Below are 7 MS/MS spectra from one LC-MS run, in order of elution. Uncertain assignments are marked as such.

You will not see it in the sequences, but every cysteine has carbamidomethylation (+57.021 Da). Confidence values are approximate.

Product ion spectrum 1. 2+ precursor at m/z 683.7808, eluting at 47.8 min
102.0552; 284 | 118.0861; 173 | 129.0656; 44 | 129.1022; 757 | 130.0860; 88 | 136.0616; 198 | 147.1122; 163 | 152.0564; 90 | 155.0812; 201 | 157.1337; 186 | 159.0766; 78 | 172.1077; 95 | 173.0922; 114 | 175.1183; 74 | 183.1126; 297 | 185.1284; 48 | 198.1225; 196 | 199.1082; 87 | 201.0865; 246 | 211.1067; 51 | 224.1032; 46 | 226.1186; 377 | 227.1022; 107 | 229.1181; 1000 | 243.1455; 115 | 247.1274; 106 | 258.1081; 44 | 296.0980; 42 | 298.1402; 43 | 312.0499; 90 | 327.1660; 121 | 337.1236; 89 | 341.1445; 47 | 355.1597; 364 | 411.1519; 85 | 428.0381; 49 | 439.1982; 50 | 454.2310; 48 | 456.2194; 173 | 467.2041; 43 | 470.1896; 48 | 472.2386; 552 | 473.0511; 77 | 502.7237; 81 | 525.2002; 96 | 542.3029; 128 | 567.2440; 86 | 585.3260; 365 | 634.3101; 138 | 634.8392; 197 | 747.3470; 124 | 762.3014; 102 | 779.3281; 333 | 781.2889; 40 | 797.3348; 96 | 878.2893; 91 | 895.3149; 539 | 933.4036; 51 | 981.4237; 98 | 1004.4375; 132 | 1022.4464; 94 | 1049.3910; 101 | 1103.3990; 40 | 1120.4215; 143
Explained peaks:
| m/z | ion |
|---|---|
| 118.09 | y1 +V |
| 247.13 | y2 +E |
| 472.24 | y5 +PGA |
| 243.15 | b2 +NK |
| 895.31 | b8 |
| 1049.39 | b10 +PG |
| 525.20 | b10 2+ |
| 1120.42 | b11 +A |
| 229.12 | y2-H2O |
| 454.23 | y5-H2O |
| 226.12 | b2-NH3 |
| 456.22 | b5-H3PO4 |
| 797.33 | b8-H3PO4 |
| 878.29 | b8-NH3 |
| 1022.45 | b11-H3PO4 |
| 1103.40 | b11-NH3 |
| 258.11 | int. GAE |
| 341.14 | int. DPGA |
| 355.16 | int. PGAE |
| 102.06 | Imm-E |
Peptide matches:
1) NKGSS[Phospho]PEDPGAEV: 75%
2) NKGS[Phospho]SPEDPGAEV: 20%
Precursor neutral mass: 1365.547 Da

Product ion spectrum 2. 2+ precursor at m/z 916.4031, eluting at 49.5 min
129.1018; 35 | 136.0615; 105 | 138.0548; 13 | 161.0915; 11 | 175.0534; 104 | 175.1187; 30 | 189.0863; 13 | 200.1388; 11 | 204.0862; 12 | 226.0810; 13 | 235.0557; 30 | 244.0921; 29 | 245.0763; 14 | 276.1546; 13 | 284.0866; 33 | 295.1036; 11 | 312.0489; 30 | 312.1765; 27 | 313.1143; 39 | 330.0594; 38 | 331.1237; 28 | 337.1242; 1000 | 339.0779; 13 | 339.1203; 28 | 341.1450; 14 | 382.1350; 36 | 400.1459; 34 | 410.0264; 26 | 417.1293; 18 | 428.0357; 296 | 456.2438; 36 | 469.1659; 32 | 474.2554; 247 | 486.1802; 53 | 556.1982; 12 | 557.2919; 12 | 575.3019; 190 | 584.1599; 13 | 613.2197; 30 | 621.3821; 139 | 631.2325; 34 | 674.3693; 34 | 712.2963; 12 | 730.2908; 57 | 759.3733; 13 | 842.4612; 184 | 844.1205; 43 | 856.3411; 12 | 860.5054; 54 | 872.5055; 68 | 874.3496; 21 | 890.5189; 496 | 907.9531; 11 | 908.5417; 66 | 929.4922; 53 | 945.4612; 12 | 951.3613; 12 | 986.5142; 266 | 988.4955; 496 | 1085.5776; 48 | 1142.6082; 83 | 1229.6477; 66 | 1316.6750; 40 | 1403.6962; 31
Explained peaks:
| m/z | ion |
|---|---|
| 276.15 | y2 +EK |
| 474.26 | y4 +PT |
| 575.30 | y5 +T |
| 674.37 | y6 +V |
| 842.46 | y8 +PA |
| 929.49 | y9 +S |
| 986.51 | y10 +G |
| 1085.58 | y11 +V |
| 1142.61 | y12 +G |
| 1229.65 | y13 +S |
| 1316.68 | y14 +S |
| 1403.70 | y15 +S |
| 129.10 | y1-H2O |
| 456.24 | y4-H2O |
| 557.29 | y5-H2O |
| 244.09 | b3-H3PO4 |
| 331.12 | b4-H3PO4 |
Peptide matches:
1) S[Phospho]SSSSSSGVGSPAVTPTEK: 35%
2) SSSS[Phospho]SSSGVGSPAVTPTEK: 25%
3) SSS[Phospho]SSSSGVGSPAVTPTEK: 20%
4) SS[Phospho]SSSSSGVGSPAVTPTEK: 15%
Precursor neutral mass: 1830.792 Da

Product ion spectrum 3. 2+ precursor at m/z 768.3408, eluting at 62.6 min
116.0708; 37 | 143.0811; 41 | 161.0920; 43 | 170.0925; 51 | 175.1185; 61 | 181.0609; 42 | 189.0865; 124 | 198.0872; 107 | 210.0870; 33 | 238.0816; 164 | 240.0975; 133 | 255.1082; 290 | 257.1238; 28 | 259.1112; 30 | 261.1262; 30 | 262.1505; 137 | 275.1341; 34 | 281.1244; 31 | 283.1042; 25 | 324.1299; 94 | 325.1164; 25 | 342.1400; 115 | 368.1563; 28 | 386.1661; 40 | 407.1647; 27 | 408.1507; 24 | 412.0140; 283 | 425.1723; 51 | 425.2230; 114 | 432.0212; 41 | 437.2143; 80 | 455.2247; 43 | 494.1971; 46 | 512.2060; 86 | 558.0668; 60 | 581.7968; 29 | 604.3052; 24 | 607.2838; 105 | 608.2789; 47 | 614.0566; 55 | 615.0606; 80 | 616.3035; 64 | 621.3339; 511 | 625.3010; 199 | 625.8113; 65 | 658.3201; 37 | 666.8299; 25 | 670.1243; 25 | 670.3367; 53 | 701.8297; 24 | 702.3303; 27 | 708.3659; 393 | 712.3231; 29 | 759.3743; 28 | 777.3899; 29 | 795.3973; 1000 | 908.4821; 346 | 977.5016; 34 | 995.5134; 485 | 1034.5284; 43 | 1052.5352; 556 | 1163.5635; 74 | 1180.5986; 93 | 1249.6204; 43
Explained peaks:
| m/z | ion |
|---|---|
| 175.12 | y1 +R |
| 262.15 | y2 +S |
| 621.33 | y5 +PVY |
| 708.37 | y6 +S |
| 795.40 | y7 +S |
| 908.48 | y8 +I |
| 995.51 | y9 +S |
| 1052.54 | y10 +G |
| 1180.60 | y11 +Q |
| 189.09 | b2 +ST |
| 604.31 | y5-NH3 |
| 777.39 | y7-H2O |
| 977.50 | y9-H2O |
| 1034.53 | y10-H2O |
| 1163.56 | y11-NH3 |
| 581.80 | y11-H2O 2+ |
| 1249.62 | y12-H3PO4 |
| 386.17 | b4-H3PO4 |
| 161.09 | a2 |
Peptide matches:
1) STS[Phospho]QGSISSPVYSR: 99%
Theoretical neutral mass: 1534.6665 Da | Precursor error: +0.4 ppm | Explained intensity: 57% | Bond coverage: 10 of 13 | Precursor neutral mass: 1534.667 Da | Residues whose order the peaks leave open: S1-T2, P10-Y12

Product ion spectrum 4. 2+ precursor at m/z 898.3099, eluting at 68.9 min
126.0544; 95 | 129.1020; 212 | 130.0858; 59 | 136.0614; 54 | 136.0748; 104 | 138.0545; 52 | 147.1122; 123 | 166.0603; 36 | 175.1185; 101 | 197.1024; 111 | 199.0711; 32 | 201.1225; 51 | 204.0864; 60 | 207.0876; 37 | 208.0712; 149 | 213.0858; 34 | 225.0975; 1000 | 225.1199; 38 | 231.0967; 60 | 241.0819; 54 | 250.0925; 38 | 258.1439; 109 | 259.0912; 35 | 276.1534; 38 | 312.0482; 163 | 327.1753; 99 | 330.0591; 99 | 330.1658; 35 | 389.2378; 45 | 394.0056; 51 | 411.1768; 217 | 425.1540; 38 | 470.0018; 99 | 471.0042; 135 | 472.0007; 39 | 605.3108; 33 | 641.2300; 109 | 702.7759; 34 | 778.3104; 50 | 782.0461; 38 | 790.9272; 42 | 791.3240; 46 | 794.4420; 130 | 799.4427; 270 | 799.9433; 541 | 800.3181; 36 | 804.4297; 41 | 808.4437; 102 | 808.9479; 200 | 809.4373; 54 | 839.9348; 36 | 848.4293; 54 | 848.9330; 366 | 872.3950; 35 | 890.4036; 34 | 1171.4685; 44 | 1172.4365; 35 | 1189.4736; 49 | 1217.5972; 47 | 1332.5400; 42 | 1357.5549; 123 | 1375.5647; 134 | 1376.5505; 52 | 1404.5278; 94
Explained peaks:
| m/z | ion |
|---|---|
| 147.11 | y1 +K |
| 276.15 | y2 +E |
| 389.24 | y3 +L |
| 605.31 | y5 +SE |
| 225.10 | b2 +SH |
| 411.18 | b3 +W |
| 641.23 | b5 +DD |
| 129.10 | y1-H2O |
| 130.09 | y1-NH3 |
| 258.14 | y2-H2O |
| 890.40 | y8-H3PO4 |
| 1172.44 | y10-H3PO4 |
| 207.09 | b2-H2O |
| 197.10 | a2 |
| 330.17 | int. SEL |
Peptide matches:
1) SHWDDS[Phospho]TS[Phospho]DSELEK: 60%
2) SHWDDS[Phospho]T[Phospho]SDSELEK: 25%
3) SHWDDS[Phospho]TSDS[Phospho]ELEK: 10%
Precursor neutral mass: 1794.605 Da

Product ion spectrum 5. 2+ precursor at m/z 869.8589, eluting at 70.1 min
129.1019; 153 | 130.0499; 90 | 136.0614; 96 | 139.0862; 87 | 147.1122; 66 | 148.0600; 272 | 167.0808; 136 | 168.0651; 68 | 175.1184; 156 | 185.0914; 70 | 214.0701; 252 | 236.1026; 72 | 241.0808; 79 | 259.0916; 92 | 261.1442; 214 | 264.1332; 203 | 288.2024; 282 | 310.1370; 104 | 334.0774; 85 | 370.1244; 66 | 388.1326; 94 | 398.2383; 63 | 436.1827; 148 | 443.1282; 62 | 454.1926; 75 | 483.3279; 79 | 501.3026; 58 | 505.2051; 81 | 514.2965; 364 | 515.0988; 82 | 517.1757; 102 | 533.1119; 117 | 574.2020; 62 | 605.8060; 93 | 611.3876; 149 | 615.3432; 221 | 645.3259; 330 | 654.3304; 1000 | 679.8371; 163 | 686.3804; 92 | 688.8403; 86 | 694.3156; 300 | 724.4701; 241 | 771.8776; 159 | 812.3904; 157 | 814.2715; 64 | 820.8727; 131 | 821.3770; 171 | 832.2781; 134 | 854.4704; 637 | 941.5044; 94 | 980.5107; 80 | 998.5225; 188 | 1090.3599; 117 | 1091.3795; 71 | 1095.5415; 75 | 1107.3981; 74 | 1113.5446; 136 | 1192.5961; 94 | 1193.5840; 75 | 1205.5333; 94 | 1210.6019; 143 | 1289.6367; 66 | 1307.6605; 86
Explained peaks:
| m/z | ion |
|---|---|
| 175.12 | y1 +R |
| 288.20 | y2 +I |
| 514.30 | y4 +PE |
| 615.34 | y5 +T |
| 686.38 | y6 +A |
| 854.47 | y8 +PA |
| 941.50 | y9 +S |
| 998.52 | y10 +G |
| 1113.54 | y11 +D |
| 1210.60 | y12 +P |
| 605.81 | y12 2+ |
| 1307.66 | y13 +P |
| 654.33 | y13 2+ |
| 980.51 | y10-H2O |
| 1095.54 | y11-H2O |
| 1192.60 | y12-H2O |
| 1193.58 | y12-NH3 |
| 1289.64 | y13-H2O |
| 645.33 | y13-H2O 2+ |
| 688.84 | y14-H3PO4 2+ |
| 167.08 | b2-H3PO4 |
| 334.08 | b3-H3PO4 |
| 820.87 | p-H3PO4 2+ |
| 185.09 | int. SP |
| 310.14 | int. PPD |
| 454.19 | int. PPDGS |
| 821.38 | p-H3PO4 2+ M+1 |
Peptide matches:
1) S[Phospho]PS[Phospho]PPDGSPAATPEIR: 99%
Theoretical neutral mass: 1737.7012 Da | Precursor error: +1.2 ppm | Explained intensity: 53% | Bond coverage: 11 of 15 | Precursor neutral mass: 1737.703 Da | Residues whose order the peaks leave open: S1-S3, P9-A10, P13-E14

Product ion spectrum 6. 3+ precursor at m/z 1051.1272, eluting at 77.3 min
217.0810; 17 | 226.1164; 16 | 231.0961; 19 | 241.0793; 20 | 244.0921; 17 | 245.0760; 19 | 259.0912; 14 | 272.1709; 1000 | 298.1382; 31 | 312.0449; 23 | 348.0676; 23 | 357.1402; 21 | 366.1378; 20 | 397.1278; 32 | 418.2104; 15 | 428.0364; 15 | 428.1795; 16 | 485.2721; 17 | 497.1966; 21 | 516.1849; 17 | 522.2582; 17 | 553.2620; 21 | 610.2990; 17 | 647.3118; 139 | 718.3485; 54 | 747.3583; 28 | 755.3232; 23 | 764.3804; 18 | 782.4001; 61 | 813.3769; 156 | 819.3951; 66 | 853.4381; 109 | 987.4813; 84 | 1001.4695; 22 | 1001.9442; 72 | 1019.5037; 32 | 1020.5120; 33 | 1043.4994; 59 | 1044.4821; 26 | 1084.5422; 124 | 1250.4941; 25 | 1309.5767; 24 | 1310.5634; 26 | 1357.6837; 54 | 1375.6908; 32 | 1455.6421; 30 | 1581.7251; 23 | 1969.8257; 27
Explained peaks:
| m/z | ion |
|---|---|
| 272.17 | y2 +PR |
| 647.31 | y5 +PYD |
| 718.35 | y6 +A |
| 819.40 | y7 +T |
| 987.48 | y9 +PA |
| 1084.54 | y10 +P |
| 485.27 | b5 |
| 782.40 | b8 +PAE |
| 853.44 | b9 +A |
| 1019.50 | b11-H3PO4 |
| 1375.69 | b15-H3PO4 |
| 1455.64 | b15-H2O |
| 244.09 | int. GDA |
| 298.14 | int. PAE |
| 357.14 | int. PSGD |
| 553.26 | int. PSPAEA |
| 1020.51 | b11-H3PO4 M+1 |
Peptide matches:
1) ATKPSPAEAPS[Phospho]PTASPSGDAS[Phospho]PPATAPYDPR: 45%
2) ATKPSPAEAPSPTAS[Phospho]PSGDAS[Phospho]PPATAPYDPR: 15%
3) ATKPSPAEAPS[Phospho]PTAS[Phospho]PSGDASPPATAPYDPR: 15%
Precursor neutral mass: 3150.360 Da

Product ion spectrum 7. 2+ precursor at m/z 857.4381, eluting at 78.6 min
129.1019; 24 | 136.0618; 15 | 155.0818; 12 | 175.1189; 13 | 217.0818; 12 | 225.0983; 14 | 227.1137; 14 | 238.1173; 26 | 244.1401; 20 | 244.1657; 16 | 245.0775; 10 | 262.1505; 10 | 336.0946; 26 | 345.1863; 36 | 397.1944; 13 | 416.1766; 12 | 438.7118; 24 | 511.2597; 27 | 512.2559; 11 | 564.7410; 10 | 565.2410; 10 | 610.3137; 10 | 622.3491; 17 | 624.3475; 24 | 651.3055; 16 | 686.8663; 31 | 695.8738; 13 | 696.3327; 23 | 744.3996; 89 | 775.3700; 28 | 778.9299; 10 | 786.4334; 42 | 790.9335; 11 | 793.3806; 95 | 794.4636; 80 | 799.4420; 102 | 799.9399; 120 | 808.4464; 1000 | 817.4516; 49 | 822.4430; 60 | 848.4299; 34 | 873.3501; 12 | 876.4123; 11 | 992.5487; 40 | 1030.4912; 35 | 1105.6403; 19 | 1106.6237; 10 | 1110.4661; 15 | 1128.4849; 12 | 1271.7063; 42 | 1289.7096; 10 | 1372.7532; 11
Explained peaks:
| m/z | ion |
|---|---|
| 244.17 | y2 +PK |
| 794.46 | y7 |
| 992.55 | y9 +PT |
| 1105.64 | y10 +L |
| 244.14 | b2 +SR |
| 345.19 | b3 +T |
| 129.10 | y1-H2O |
| 1271.71 | y12-H3PO4 |
| 227.11 | b2-NH3 |
| 511.26 | b5-H3PO4 |
| 624.35 | b6-H3PO4 |
| 822.44 | b8-H3PO4 |
| 622.35 | b12-H3PO4 2+ |
| 1372.75 | b13-H3PO4 |
| 686.87 | b13-H3PO4 2+ |
| 775.37 | b14-H2O 2+ |
| 808.45 | p-H3PO4 2+ |
| 848.43 | p-H2O 2+ |
Peptide matches:
1) SRTPS[Phospho]LPTPPAREPK: 85%
2) SRT[Phospho]PSLPTPPAREPK: 15%
Theoretical neutral mass: 1712.8611 Da | Precursor error: +0.3 ppm | Explained intensity: 63% | Bond coverage: 6 of 14 | Precursor neutral mass: 1712.862 Da | Residues whose order the peaks leave open: S1-R2, P4-S5, P7-T8, P9-E13, P14-K15

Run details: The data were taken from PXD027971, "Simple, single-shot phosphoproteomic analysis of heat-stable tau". The study covers Macaca mulatta and Rattus norvegicus. Recorded for this sample: material: dorsolateral prefrontal cortex; time: 15.5 years of age; age group: young; extract: heat-stable fraction, TiO2 phosphopeptide enrichment. For digestion, trypsin was used. Instrument used: Q Exactive.